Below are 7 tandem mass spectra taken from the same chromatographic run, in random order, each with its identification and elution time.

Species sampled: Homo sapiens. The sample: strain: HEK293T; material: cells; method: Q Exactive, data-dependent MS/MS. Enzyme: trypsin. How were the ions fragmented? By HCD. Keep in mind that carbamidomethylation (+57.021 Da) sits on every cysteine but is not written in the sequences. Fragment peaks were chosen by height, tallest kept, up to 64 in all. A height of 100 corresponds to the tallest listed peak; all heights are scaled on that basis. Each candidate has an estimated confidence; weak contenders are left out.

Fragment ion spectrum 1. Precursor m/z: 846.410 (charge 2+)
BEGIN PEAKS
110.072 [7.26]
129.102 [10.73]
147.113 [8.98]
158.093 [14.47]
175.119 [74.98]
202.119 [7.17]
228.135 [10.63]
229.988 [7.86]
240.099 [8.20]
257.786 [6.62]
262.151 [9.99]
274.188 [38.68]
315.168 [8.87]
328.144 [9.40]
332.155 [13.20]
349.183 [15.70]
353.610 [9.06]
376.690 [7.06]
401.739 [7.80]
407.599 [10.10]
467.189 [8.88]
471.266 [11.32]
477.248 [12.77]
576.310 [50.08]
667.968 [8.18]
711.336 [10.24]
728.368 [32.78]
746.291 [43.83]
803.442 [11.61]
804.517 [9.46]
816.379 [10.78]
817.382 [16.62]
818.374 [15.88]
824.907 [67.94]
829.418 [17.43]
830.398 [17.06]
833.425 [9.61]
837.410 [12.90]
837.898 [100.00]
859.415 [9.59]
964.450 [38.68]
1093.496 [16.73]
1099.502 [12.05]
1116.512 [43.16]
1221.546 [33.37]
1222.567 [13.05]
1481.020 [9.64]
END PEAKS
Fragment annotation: 158.093 (y1-NH3); 175.119 (y1); 228.135 (b2); 262.151 (y2); 315.168 (b3); 332.155 (y3-NH3); 349.183 (y3); 471.266 (b4); 477.248 (y4); 576.310 (y5); 711.336 (b6-NH3); 728.368 (b6); 816.379 (y7-NH3); 833.425 (y7); 837.410 (p-H2O++); 837.898 (p-NH3++); 859.415 (b7); 964.450 (y8); 1093.496 (y9); 1099.502 (b9-NH3); 1116.512 (b9); 1221.546 (y10)
Likeliest peptide: [Carbamyl]-ALSRQEMQEVQSSR (0.99)
Retention time: 97.4 min

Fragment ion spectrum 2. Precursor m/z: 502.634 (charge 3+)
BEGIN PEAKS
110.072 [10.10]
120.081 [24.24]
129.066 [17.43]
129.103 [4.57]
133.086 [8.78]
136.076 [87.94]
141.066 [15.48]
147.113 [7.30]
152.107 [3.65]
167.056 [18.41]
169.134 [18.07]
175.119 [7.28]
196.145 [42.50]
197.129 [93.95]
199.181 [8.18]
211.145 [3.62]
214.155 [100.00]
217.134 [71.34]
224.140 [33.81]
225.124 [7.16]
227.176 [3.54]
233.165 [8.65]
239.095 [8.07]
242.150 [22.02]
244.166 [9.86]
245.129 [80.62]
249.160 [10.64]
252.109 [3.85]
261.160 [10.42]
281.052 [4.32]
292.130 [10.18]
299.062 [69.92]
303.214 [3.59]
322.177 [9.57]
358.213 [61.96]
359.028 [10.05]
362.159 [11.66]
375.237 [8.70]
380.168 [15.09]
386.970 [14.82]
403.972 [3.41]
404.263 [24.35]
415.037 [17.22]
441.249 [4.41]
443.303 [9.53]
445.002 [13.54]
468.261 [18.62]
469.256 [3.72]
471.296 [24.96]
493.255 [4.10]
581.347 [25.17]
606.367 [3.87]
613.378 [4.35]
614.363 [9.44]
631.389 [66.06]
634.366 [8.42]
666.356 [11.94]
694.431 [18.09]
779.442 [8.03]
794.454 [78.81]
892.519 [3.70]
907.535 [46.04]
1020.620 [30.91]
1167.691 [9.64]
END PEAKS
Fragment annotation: 120.081 (imm F); 129.103 (y1-H2O); 136.076 (imm Y); 147.113 (y1); 199.181 (int(LL-CO)); 211.145 (int(LP)); 214.155 (a2); 217.134 (int(PF-CO)); 224.140 (b2-H2O); 225.124 (b2-NH3); 227.176 (int(LL)); 233.165 (int(FL-CO)); 242.150 (b2); 245.129 (int(PF)); 261.160 (int(FL)); 292.130 (int(YQ)); 303.214 (y2); 322.177 (b3-NH3); 358.213 (int(LPF)); 404.263 (y3); 468.261 (b4-H2O); 471.296 (int(LPFL)); 581.347 (b5-H2O); 613.378 (y5-H2O); 614.363 (y5-NH3); 631.389 (y5); 694.431 (b6-H2O); 794.454 (y6); 907.535 (y7); 1020.620 (y8); 1167.691 (y9)
Likeliest peptide: QLPFLLYQVTRK (0.99)
Retention time: 201.8 min

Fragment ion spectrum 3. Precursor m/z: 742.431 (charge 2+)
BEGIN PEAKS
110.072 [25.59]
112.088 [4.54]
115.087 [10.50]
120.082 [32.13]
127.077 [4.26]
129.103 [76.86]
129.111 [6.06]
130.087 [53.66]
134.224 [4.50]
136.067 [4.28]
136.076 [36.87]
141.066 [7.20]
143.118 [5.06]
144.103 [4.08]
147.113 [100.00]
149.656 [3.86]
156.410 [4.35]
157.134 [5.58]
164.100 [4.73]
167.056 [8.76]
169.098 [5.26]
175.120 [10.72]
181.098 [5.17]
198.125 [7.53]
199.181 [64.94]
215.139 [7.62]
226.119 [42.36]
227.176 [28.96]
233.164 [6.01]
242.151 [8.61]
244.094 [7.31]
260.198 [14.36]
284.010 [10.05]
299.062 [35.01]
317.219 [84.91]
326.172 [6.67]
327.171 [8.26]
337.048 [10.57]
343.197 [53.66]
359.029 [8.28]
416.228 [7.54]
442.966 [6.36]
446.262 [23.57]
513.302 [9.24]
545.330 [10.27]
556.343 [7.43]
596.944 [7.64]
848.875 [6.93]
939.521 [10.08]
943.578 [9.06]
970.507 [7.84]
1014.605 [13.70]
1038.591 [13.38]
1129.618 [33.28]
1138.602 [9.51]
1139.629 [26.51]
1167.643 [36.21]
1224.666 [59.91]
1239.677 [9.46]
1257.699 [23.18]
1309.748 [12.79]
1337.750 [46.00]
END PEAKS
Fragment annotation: 112.088 (imm R-NH3); 129.103 (y1-H2O); 130.087 (y1-NH3); 147.113 (y1); 199.181 (a2); 227.176 (b2); 242.151 (int(LQ)); 244.094 (int(QD)); 260.198 (y2); 317.219 (y3); 446.262 (y4); 545.330 (y5); 939.521 (b8); 1014.605 (y9); 1038.591 (b9); 1129.618 (y10); 1167.643 (b10); 1224.666 (b11); 1239.677 (y11-H2O); 1257.699 (y11); 1309.748 (a12); 1337.750 (b12)
Likeliest peptide: LLQDAIREVEGLK (0.99)
Retention time: 191.6 min

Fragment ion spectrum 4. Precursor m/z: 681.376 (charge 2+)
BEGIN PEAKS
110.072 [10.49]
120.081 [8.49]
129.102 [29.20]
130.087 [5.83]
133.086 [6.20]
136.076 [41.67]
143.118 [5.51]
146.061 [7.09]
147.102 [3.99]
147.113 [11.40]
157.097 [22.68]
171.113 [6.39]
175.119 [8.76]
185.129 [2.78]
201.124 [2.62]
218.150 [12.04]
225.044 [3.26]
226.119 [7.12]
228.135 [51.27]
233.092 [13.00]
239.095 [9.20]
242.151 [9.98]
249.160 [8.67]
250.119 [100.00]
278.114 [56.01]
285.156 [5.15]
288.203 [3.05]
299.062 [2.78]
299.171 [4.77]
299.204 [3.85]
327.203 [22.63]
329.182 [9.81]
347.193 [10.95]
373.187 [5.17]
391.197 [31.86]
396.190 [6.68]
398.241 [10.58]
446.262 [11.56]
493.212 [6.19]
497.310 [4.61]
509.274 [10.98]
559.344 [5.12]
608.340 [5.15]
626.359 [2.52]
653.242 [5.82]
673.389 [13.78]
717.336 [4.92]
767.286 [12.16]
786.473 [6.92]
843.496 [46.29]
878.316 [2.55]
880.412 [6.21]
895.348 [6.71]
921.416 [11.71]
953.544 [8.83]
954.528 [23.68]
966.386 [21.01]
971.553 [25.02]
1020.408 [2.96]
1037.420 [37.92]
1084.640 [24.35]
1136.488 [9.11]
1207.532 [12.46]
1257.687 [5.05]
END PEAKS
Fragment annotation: 129.102 (y1-H2O); 130.087 (y1-NH3); 136.076 (imm Y); 143.118 (int(GI-CO)); 147.113 (y1); 171.113 (int(GI)); 201.124 (y2-NH3); 218.150 (y2); 228.135 (int(IN)); 242.151 (int(IQ)); 250.119 (a2); 278.114 (b2); 285.156 (int(GIN)); 299.171 (int(IQG)); 327.203 (int(NLV)); 329.182 (y3-H2O); 347.193 (y3); 373.187 (b3-H2O); 391.197 (b3); 398.241 (int(GINL)); 446.262 (y4); 559.344 (y5); 673.389 (y6); 786.473 (y7); 843.496 (y8); 954.528 (y9-NH3); 971.553 (y9); 1084.640 (y10)
Likeliest peptide: NYIQGINLVQ[Deamidated]AK (0.99)
Retention time: 153.0 min

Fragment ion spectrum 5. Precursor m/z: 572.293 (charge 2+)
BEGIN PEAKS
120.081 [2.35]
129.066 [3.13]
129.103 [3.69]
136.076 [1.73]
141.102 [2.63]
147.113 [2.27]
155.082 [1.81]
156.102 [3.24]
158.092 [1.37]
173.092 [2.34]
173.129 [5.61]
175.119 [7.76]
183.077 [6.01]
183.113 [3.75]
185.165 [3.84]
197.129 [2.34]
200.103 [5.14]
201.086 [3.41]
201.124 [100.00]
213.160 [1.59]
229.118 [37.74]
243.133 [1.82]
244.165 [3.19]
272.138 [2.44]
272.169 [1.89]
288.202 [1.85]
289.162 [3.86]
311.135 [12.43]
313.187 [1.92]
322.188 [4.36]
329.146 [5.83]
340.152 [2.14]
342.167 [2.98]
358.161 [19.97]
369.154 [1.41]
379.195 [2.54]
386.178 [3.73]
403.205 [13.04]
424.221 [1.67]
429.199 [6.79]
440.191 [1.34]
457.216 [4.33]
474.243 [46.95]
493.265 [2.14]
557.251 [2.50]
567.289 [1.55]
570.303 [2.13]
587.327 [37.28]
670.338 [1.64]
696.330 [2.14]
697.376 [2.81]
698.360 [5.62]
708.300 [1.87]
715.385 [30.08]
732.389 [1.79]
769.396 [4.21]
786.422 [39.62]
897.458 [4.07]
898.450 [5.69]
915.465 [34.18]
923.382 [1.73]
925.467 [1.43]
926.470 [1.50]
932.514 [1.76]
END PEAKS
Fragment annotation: 158.092 (y1-NH3); 173.092 (int(EA-CO)); 175.119 (y1); 183.077 (int(EA-H2O)); 200.103 (int(AQ)); 201.086 (int(EA)); 201.124 (a2); 229.118 (b2); 243.133 (int(IE)); 272.138 (y2-NH3); 289.162 (y2); 311.135 (int(EAQ-H2O)); 313.187 (int(AQI)); 329.146 (int(EAQ)); 340.152 (b3-H2O); 358.161 (b3); 386.178 (y3-NH3); 403.205 (y3); 429.199 (b4); 457.216 (y4-NH3); 474.243 (y4); 557.251 (b5); 570.303 (y5-NH3); 587.327 (y5); 670.338 (b6); 698.360 (y6-NH3); 715.385 (y6); 769.396 (y7-NH3); 786.422 (y7); 897.458 (y8-H2O); 915.465 (y8)
Likeliest peptide: DIEAQIANNR (0.99)
Retention time: 80.7 min

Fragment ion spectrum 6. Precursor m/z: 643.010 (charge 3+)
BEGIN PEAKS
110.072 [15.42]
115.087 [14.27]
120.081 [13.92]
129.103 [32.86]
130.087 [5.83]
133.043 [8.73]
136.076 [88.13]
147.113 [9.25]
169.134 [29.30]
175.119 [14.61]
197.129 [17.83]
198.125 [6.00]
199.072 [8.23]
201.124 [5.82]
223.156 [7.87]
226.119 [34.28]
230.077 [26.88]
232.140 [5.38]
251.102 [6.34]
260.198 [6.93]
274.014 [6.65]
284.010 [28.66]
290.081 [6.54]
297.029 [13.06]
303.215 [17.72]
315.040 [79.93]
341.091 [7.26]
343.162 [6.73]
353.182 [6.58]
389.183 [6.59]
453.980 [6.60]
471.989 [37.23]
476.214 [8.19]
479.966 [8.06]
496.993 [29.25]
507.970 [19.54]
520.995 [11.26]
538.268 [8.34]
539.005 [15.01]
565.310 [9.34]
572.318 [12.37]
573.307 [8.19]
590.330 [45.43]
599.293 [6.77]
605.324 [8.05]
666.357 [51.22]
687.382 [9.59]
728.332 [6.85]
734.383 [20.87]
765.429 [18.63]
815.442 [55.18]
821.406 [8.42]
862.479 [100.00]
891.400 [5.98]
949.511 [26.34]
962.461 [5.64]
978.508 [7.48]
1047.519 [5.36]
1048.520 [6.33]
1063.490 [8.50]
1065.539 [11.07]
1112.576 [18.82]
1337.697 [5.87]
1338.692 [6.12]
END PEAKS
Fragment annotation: 120.081 (imm F); 129.103 (y1-H2O); 130.087 (y1-NH3); 136.076 (imm Y); 147.113 (y1); 169.134 (int(PV-CO)); 197.129 (int(PV)); 198.125 (int(PQ-CO)); 201.124 (int(SL)); 226.119 (int(PQ)); 251.102 (int(YS)); 303.215 (y2); 389.183 (int(PQY)); 476.214 (int(PQYS)); 565.310 (y4); 572.318 (b5-H2O); 573.307 (b5-NH3); 590.330 (b5); 666.357 (y5); 687.382 (b6); 765.429 (y6); 815.442 (b7); 862.479 (y7); 949.511 (y8); 978.508 (b8); 1047.519 (b9-H2O); 1048.520 (b9-NH3); 1065.539 (b9); 1112.576 (y9); 1337.697 (y11); 1338.692 (y11 13C)
Likeliest peptide: KFNSLPQYSPVTFDRK (0.99)
Retention time: 134.1 min

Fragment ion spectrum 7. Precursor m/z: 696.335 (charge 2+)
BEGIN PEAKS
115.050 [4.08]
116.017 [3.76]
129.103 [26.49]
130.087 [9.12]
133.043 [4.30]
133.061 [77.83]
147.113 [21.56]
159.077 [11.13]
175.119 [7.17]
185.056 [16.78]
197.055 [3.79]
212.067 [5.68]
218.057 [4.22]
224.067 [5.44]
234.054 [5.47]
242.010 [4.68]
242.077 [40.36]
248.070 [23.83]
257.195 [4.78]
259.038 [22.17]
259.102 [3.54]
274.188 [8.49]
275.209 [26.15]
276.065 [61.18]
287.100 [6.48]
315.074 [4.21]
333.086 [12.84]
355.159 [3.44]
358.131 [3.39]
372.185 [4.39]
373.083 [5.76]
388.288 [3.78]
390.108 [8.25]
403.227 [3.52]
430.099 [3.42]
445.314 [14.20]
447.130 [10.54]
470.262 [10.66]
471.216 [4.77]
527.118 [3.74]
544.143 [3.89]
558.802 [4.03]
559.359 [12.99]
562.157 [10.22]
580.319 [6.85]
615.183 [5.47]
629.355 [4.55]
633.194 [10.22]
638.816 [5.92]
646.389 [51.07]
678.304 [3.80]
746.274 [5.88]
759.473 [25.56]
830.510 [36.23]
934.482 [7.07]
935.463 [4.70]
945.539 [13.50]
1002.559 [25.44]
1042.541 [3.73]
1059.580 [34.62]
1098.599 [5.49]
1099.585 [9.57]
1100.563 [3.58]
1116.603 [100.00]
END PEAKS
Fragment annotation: 115.050 (int(GG)); 129.103 (y1-H2O); 130.087 (y1-NH3); 133.043 (imm C(cam)); 147.113 (y1); 248.070 (a2); 257.195 (y2-H2O); 259.102 (int(SNG)); 275.209 (y2); 276.065 (b2); 287.100 (int(GGGD)); 315.074 (b3-H2O); 333.086 (b3); 372.185 (int(LSNG)); 388.288 (y3); 390.108 (b4); 445.314 (y4); 447.130 (b5); 544.143 (b6-H2O); 558.802 (y12++); 559.359 (y5); 562.157 (b6); 615.183 (b7-H2O); 633.194 (b7); 638.816 (y13++); 646.389 (y6); 746.274 (b8); 759.473 (y7); 830.510 (y8); 945.539 (y9); 1002.559 (y10); 1059.580 (y11); 1098.599 (y12-H2O); 1099.585 (y12-NH3); 1116.603 (y12)
Likeliest peptide: DCGGGDALSNGIKK (0.99)
Retention time: 44.9 min